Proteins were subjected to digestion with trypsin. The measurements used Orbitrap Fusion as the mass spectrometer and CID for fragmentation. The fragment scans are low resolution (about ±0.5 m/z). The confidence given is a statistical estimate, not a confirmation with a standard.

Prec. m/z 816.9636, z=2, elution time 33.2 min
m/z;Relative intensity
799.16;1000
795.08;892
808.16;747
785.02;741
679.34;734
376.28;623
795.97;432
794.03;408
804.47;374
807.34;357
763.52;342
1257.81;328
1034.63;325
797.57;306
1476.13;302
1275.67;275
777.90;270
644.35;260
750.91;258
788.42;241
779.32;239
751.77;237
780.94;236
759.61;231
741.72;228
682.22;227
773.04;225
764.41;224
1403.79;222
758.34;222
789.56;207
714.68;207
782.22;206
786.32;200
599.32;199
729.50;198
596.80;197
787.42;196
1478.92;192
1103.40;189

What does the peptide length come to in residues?
Its length is 9 residues.

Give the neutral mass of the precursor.
It comes to 1631.913 Da, via (m/z − 1.00728) × 2.

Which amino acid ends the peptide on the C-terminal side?
K, that is, lysine.

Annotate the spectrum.
376.28 (y1 +K[TMT6plex]); 804.47 (y4 +K[Acetyl]EE); 1034.63 (y6 +TE); 1275.67 (y8 +QI); 599.32 (b3 +[TMT6plex]-QQI); 808.16 (parent-18^2)

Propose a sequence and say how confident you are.
[TMT6plex]-QQITEK[Acetyl]EEK[TMT6plex]
Est. probability: 95%